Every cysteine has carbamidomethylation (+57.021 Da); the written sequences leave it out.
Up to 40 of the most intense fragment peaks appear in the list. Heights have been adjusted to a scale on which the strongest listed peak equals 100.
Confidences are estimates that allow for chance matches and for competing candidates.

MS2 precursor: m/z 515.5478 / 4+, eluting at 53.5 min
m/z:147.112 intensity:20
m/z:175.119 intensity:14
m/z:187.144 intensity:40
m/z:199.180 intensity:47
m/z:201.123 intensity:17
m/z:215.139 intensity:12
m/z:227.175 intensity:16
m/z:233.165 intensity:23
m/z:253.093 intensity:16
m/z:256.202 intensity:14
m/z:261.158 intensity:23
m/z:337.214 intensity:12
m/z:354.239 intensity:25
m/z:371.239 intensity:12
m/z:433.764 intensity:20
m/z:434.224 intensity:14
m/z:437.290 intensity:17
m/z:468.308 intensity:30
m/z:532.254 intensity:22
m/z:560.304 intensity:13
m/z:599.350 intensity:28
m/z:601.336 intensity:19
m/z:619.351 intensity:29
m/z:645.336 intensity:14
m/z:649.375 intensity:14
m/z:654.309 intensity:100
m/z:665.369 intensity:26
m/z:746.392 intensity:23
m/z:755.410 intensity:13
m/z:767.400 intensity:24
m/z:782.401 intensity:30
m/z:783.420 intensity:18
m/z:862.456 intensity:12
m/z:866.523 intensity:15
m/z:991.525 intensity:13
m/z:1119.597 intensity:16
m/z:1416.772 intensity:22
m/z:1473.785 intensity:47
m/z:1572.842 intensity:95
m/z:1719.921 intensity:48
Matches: {"IIIFVGSPIKESEKELEK": 0.99}
PTMs: none | Precursor error: +0.4 ppm | Intensity explained: 37% | Backbone bonds with an ion: 10 of 17 | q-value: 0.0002 | Neutral mass: 2058.162 Da | Stretches of unproven order: P8-I9, K10-E11, S12-E17
Fragment annotation: y1 (147.112); a2 (199.180); b2 (227.175); y9^2 (560.304); y17^3 (649.375); y11^2 (665.369); y7 (862.456); y9 (1119.597); y12 (1416.772); y13 (1473.785); y14 (1572.842); y15 (1719.921)

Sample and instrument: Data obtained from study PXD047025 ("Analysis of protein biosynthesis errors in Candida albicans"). The sample under study is from Candida albicans. Conditions of this sample: strain: T0; genotype: wild type; material: cells; medium: YPD; time: exponential phase (OD 1.0-1.5). Proteolytic enzyme: trypsin. The data come from Q Exactive.